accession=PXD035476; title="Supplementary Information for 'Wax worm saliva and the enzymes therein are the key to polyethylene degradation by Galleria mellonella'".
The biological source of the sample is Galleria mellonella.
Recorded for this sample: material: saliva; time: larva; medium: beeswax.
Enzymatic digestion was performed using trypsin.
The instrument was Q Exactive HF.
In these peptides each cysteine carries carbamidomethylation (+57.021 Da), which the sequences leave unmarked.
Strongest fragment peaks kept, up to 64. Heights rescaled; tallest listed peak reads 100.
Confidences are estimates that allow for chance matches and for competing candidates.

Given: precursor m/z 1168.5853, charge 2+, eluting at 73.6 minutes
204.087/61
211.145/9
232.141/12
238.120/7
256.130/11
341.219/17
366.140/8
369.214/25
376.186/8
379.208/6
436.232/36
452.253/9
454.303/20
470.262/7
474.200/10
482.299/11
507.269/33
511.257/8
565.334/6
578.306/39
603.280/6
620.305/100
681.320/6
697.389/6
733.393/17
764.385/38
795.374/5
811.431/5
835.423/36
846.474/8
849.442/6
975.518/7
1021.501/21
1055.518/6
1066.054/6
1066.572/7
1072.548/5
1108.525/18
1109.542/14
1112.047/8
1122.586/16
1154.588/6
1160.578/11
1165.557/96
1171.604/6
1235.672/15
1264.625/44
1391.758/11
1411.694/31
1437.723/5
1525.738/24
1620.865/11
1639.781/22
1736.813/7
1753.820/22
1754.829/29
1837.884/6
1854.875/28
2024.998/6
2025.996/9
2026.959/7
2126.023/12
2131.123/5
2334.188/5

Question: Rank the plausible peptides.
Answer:
1) LPTGLTNNNFVGSWAWAAGFGR (confidence 99%)

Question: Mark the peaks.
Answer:
y11	1165.56
y12	1264.63
y6	578.31
y7	764.39
y8	835.42
y4	436.23
y5	507.27
y13	1411.69
y16 iso1	1754.83
y17	1854.88
b4	369.21
y14	1525.74
y16	1753.82
y15	1639.78
y9	1021.50
a5	454.30
y10	1108.53
a4	341.22
y20	2126.02
y2	232.14
int PTG	256.13
b5	482.30
b2	211.15
y21++	1112.05
int PTG-H2O	238.12
int PTGLT	470.26
y3	379.21
b11-NH3	1154.59
b11	1171.60
b10-NH3	1055.52
b6-H2O	565.33
b7	697.39
b8	811.43
b10	1072.55

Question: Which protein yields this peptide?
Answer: LOW QUALITY PROTEIN: collagenase-like (LOC113515096, A0A6J1WRX6), residues 160 to 181; the same sequence is also encoded elsewhere (other genes: 2).